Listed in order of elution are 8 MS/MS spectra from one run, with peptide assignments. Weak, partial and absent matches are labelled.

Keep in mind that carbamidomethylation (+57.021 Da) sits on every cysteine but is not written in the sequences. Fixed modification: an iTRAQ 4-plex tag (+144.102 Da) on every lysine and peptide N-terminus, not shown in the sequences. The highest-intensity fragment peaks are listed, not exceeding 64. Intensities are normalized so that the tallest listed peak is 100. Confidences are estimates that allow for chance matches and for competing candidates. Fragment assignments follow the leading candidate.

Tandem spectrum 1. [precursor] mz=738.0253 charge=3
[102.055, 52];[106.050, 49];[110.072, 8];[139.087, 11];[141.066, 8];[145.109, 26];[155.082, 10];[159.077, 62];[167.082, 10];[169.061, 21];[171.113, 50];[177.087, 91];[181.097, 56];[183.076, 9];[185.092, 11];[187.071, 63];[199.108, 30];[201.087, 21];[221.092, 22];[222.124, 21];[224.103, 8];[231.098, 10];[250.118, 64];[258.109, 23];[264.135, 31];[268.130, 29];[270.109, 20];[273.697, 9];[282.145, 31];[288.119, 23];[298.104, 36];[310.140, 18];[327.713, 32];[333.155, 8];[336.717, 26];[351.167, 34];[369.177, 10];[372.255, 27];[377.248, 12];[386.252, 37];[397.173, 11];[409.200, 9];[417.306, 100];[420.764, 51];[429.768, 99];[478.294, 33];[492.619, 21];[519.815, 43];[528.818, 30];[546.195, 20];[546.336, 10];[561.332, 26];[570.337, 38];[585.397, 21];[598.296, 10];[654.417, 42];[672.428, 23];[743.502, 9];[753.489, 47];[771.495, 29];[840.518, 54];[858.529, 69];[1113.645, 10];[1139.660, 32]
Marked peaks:
ion	m/z
imm E	102.055
y1	106.050
whole tag	145.109
y2-H2O	159.077
int. SP-H2O	167.082
int. EG-H2O	169.061
int. PT-CO	171.113
y2	177.087
int. PT-H2O	181.097
int. EA-H2O	183.076
int. SP	185.092
int. EG	187.071
int. PT	199.108
int. EA	201.087
int. TE	231.098
int. GEA	258.109
y3-H2O	288.119
b4-H2O(2+)	327.713
b4(2+)	336.717
b5-H2O(2+)	377.248
b5(2+)	386.252
b1	417.306
b6-H2O(2+)	420.764
b6(2+)	429.768
b7(2+)	478.294
b8-H2O(2+)	519.815
b8(2+)	528.818
b9-H3PO4(2+)	570.337
b3	585.397
b4-H2O	654.417
b4	672.428
a5	743.502
b5-H2O	753.489
b5	771.495
b6-H2O	840.518
b6	858.529
b9-H3PO4	1139.660
Interpretation: KPASVSPTT[+79.9663]PTSPTEGEAS
Conf.: fair
Alternative assignments: KPASVSPT[+79.9663]TPTSPTEGEAS, speculative
Source protein: Cytoplasmic dynein 1 light intermediate chain 1 (Dync1li1, Q8R1Q8); Organism: Mus musculus; Neutral mass: 2211.054 Da

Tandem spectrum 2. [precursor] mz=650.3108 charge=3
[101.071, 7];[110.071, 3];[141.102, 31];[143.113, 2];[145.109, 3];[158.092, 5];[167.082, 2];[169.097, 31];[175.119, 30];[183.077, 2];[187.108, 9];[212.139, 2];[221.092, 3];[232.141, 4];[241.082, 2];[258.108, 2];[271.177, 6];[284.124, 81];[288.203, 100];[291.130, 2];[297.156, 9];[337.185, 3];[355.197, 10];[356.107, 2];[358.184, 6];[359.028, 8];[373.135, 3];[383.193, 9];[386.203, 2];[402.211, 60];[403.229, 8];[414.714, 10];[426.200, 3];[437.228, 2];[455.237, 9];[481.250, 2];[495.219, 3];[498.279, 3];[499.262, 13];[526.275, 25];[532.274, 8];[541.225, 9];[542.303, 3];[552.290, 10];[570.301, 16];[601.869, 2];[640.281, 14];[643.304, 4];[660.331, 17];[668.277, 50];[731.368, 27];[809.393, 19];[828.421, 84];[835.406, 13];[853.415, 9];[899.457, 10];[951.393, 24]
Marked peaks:
ion	m/z
imm Q	101.071
int. PA-CO	141.102
whole tag	145.109
y1-NH3	158.092
int. PA	169.097
y1	175.119
b1	232.141
int. QE	258.108
y2-NH3	271.177
int. PAD	284.124
y2	288.203
int. PAQ	297.156
int. PAPA	337.185
int. QED	373.135
int. PADV	383.193
y3-NH3	386.203
b3-H3PO4	402.211
y3	403.229
y7(2+)	414.714
int. PAQE	426.200
b4-H3PO4	499.262
y4	532.274
int. PAQED	541.225
b5-H3PO4	570.301
a5	640.281
y5-NH3	643.304
y5	660.331
b5	668.277
y6	731.368
y7	828.421
b8-H3PO4	853.415
y8	899.457
b8	951.393
Interpretation: STS[+79.9663]PAPADVAPAQEDLR
Conf.: good
Alternative assignments: n/a
Chemical formula: C76[13C]3H130N22[15N]O32P; Bonds covered: 11 of 16; Source protein: Ras GTPase-activating protein-binding protein 1 (G3bp1, P97855); Organism: Mus musculus; Neutral mass: 1947.911 Da

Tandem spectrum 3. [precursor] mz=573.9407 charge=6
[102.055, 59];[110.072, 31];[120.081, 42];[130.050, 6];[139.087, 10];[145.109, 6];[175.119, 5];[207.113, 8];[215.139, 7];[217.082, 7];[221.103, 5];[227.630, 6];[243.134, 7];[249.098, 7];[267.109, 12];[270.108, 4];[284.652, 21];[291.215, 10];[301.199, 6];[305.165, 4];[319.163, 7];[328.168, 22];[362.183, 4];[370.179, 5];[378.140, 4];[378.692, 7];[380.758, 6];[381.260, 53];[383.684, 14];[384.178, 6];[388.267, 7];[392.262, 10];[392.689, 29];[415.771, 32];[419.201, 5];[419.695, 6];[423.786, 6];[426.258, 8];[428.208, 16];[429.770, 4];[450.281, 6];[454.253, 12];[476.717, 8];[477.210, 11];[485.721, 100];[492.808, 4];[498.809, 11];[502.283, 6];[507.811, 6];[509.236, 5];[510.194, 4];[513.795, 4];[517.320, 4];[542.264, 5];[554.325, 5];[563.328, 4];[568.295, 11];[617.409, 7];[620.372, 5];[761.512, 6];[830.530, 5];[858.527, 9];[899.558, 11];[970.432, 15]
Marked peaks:
ion	m/z
imm E	102.055
imm H	110.072
imm F	120.081
whole tag	145.109
int. LE-CO	215.139
int. SE	217.082
b3(2+)	227.630
int. LE	243.134
int. EH-H2O	249.098
int. EH	267.109
b4(2+)	284.652
y1	291.215
b5-H2O(2+)	319.163
b5(2+)	328.168
y4(2+)	381.260
b6-H2O(2+)	383.684
b6-NH3(2+)	384.178
y2	392.262
b6(2+)	392.689
y5-H3PO4(2+)	415.771
b7-H2O(2+)	419.201
b7-NH3(2+)	419.695
a3	426.258
b7(2+)	428.208
b3	454.253
b8-H2O(2+)	476.717
b8-NH3(2+)	477.210
b8(2+)	485.721
y7-H3PO4(2+)	507.811
int. EHEL	509.236
int. NEHE	510.194
b9(2+)	542.264
b4	568.295
y4	761.512
y5-H3PO4	830.530
b8	970.432
Interpretation: TAHNSEADLEESFNEHELEPSS[+79.9663]PKTK
Conf.: good
Alternative assignments: n/a
Chemical formula: C135[13C]9H225N37[15N]3O55P; Bonds covered: 10 of 25; Source protein: PHD finger protein 6 (Phf6, Q9D4J7); Organism: Mus musculus; Neutral mass: 3437.601 Da

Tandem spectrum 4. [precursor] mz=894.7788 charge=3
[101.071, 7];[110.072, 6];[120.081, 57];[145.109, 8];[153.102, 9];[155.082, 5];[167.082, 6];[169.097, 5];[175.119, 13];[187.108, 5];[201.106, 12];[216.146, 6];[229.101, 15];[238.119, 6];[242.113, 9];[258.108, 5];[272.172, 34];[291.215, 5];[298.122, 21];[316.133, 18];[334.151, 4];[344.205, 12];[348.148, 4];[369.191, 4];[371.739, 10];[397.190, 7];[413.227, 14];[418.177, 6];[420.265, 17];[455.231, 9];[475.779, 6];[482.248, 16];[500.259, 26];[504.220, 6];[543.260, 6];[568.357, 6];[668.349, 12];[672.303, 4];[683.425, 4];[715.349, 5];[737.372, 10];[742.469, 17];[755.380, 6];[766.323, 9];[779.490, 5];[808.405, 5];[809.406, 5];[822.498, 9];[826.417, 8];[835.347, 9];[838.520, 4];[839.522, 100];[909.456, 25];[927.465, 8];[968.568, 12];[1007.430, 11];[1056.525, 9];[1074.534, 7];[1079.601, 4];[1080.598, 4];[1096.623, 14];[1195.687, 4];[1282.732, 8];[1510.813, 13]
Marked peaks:
ion	m/z
imm Q	101.071
imm F	120.081
whole tag	145.109
int. PA	169.097
y1	175.119
int. SV	187.108
int. PM-CO	201.106
b1	216.146
int. PM	229.101
int. QE	258.108
y2	272.172
int. PMS-H2O	298.122
int. PMS	316.133
b2	344.205
y5(2+)	371.739
b3-H3PO4	413.227
y6(2+)	420.265
y7-H2O(2+)	475.779
b4-H3PO4	500.259
int. PMSVQ	543.260
int. PPTK	568.357
b6-H3PO4	668.349
int. PMSVQE	672.303
y5	742.469
b7-H3PO4	755.380
b6	766.323
y6-NH3	822.498
b8-H3PO4	826.417
b7-H2O	835.347
y6	839.522
b9-H3PO4	927.465
y7	968.568
b9-H2O	1007.430
b10-H3PO4	1074.534
y8-NH3	1079.601
y8-NH3 iso1	1080.598
y8	1096.623
y9	1195.687
y10	1282.732
y12	1510.813
Interpretation: AQS[+79.9663]SPASATFPMSVQEPPTKPR
Conf.: tentative
Alternative assignments: AQSS[+79.9663]PASATFPMSVQEPPTKPR, speculative
Source protein: Histone deacetylase 4 (Hdac4, Q6NZM9); Organism: Mus musculus; Neutral mass: 2681.315 Da

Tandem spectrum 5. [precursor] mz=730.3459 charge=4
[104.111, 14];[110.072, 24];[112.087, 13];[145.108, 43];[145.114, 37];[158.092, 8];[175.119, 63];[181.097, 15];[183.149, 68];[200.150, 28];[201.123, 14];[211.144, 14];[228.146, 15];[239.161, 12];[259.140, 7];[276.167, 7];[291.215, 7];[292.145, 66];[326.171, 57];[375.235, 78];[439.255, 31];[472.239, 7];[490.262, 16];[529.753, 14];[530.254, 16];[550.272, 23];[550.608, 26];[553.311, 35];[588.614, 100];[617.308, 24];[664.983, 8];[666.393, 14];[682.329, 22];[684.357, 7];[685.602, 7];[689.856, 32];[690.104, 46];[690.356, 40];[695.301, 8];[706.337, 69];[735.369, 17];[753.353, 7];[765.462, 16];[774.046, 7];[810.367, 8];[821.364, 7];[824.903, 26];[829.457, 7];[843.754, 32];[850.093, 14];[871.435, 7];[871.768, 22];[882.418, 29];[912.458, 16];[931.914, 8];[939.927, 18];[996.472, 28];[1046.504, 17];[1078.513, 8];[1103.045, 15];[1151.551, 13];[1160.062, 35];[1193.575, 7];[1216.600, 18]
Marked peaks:
ion	m/z
imm R-NH3	112.087
whole tag	145.108
y1-NH3	158.092
y1	175.119
y2-NH3	259.140
y2	276.167
b1	292.145
int. PID	326.171
y3	375.235
int. PIDL	439.255
y4	490.262
b4-CH4SO	553.311
b4	617.308
b5-CH4SO	666.393
y12-H3PO4(2+)	682.329
y6	706.337
b6-CH4SO	765.462
y7	821.364
y14-H3PO4(2+)	824.903
b6	829.457
y15-H3PO4(2+)	882.418
y16-H3PO4(2+)	939.927
y17-H3PO4(2+)	996.472
y20-H3PO4(2+)	1160.062
y21-H3PO4(2+)	1216.600
Interpretation: M[+15.9949]PIDLVIDDREGGSKS[+79.9663]DSEDVTR
Conf.: tentative
Alternative assignments: M[+15.9949]PIDLVIDDREGGS[+79.9663]KSDSEDVTR, tentative
Source protein: Homeobox protein Meis1 (Meis1, Q60954); Organism: Mus musculus; Neutral mass: 2917.354 Da

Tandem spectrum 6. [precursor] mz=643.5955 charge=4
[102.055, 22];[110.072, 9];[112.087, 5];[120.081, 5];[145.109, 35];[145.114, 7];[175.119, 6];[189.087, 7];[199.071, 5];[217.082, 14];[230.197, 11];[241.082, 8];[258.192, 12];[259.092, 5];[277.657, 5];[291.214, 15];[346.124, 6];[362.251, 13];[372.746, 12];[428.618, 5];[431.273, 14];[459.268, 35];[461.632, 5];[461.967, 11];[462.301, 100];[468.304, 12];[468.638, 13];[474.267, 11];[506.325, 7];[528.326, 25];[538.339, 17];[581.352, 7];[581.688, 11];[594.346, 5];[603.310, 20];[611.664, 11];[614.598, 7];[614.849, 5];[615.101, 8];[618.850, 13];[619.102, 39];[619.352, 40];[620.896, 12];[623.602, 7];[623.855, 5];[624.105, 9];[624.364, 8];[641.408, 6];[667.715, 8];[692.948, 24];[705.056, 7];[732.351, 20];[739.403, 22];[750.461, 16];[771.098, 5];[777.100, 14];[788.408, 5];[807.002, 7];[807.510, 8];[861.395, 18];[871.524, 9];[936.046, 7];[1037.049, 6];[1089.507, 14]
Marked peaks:
ion	m/z
imm E	102.055
imm R-NH3	112.087
whole tag	145.109
a1	230.197
b1	258.192
y1	291.214
int. SEE	346.124
y2	362.251
y3-H3PO4	431.273
b3	474.267
y8-H3PO4(2+)	506.325
y4-H3PO4	528.326
b4	603.310
b13(3+)	611.664
parent-H3PO4(4+)	619.102
parent-H3PO4(4+) iso1	619.352
y5-H3PO4	641.408
y10-H3PO4(2+)	692.948
b5	732.351
y11-H3PO4(2+)	750.461
y12-H3PO4(2+)	807.002
y12-H3PO4(2+) iso1	807.510
b6	861.395
y13-H3PO4(2+)	871.524
y14-H3PO4(2+)	936.046
b8	1089.507
Interpretation: ISEEEELDTKLTRIPS[+79.9663]AK
Conf.: firm
Alternative assignments: n/a
Chemical formula: C100[13C]9H188N26[15N]3O39P; Bonds covered: 9 of 17; Source protein: Astrocytic phosphoprotein PEA-15 (Pea15, Q62048); Organism: Mus musculus; Neutral mass: 2570.353 Da

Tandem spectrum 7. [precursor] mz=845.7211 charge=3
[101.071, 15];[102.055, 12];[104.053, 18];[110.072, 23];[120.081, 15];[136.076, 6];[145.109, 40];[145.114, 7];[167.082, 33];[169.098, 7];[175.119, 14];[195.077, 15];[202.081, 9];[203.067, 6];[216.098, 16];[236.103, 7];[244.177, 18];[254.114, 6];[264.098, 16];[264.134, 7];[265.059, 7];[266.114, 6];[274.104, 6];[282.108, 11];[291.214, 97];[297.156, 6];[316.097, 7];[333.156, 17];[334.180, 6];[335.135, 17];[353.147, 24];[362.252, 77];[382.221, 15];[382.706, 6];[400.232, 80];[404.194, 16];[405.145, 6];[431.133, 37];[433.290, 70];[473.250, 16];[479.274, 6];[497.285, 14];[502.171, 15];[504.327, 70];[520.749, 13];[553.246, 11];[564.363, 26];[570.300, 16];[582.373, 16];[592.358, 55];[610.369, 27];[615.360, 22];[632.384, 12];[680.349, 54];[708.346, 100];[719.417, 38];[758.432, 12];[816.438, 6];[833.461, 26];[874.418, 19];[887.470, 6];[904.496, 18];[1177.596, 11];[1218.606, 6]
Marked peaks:
ion	m/z
imm Q	101.071
imm M	104.053
whole tag	145.109
int. NS	202.081
int. SD	203.067
int. SQ	216.098
b1	244.177
int. S[+79.9663]P	265.059
int. SDA	274.104
y1	291.214
y2	362.252
b3-H3PO4	400.232
int. AMSD	405.145
y3	433.290
b4-H3PO4	497.285
y4	504.327
b5-H3PO4	610.369
y5-NH3	615.360
y5	632.384
a5	680.349
b5	708.346
y6	719.417
y7-NH3	816.438
y7	833.461
b7-H3PO4	874.418
y8-NH3	887.470
y8	904.496
y11	1177.596
Interpretation: VSS[+79.9663]PLPS[+79.9663]PSAMSDAANSQAAAK
Conf.: good
Alternative assignments: VS[+79.9663]SPLPS[+79.9663]PSAMSDAANSQAAAK, speculative
Chemical formula: C94[13C]6H169N27[15N]2O41P2S; Bonds covered: 11 of 21; Source protein: Transcriptional repressor p66-beta (Gatad2b, Q8VHR5); Organism: Mus musculus; Neutral mass: 2534.141 Da

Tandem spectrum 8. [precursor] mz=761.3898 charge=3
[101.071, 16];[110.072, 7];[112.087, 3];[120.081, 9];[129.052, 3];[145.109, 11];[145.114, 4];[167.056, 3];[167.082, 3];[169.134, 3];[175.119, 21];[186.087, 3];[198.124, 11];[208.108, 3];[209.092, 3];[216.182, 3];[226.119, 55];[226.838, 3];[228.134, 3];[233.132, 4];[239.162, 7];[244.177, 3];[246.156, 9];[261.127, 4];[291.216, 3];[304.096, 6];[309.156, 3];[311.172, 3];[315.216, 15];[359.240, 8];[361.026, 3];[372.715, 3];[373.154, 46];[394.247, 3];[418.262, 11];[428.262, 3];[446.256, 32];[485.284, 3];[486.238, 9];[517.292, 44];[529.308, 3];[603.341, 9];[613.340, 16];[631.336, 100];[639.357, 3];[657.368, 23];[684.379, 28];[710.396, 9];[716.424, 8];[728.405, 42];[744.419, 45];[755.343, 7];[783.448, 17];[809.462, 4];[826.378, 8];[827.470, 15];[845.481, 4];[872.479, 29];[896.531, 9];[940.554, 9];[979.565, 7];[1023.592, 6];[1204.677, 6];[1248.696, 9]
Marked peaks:
ion	m/z
imm Q	101.071
imm R-NH3	112.087
whole tag	145.109
y1	175.119
int. AN	186.087
int. QP-CO	198.124
a1	216.182
int. QP	226.119
int. NI	228.134
int. M[+15.9949]L-CO	233.132
b1	244.177
y2	246.156
int. M[+15.9949]L	261.127
b2	315.216
y3	359.240
int. PQM[+15.9949]	373.154
a3	418.262
y4-H3PO4	428.262
b3	446.256
int. PQM[+15.9949]L	486.238
b4	517.292
y5-H3PO4	529.308
a5	603.341
b5	631.336
y7-H3PO4	657.368
a6	716.424
y8-H3PO4	728.405
b6	744.419
y7	755.343
y8	826.378
y9-H3PO4	827.470
b7	872.479
y10-H3PO4	940.554
Interpretation: VAMANIQPQM[+15.9949]LVAGATS[+79.9663]IAR
Conf.: good
Alternative assignments: VAMANIQPQM[+15.9949]LVAGAT[+79.9663]SIAR, speculative
Chemical formula: C91[13C]3H165N27[15N]O31PS2; Bonds covered: 12 of 19; Source protein: Vinculin (Vcl, Q64727); Organism: Mus musculus; Neutral mass: 2281.148 Da

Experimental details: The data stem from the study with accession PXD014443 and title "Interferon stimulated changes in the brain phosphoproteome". The sample analysed here came from Mus musculus. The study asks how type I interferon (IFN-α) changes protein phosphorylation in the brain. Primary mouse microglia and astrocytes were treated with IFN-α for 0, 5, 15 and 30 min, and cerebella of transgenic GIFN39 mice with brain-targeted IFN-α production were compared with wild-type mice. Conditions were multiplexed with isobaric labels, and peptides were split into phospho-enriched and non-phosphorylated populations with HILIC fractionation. Sample details: material: primary astrocytes; extract: singly phosphorylated peptides; fraction: 2. Proteolysis was carried out with trypsin. The spectra were recorded on Q Exactive.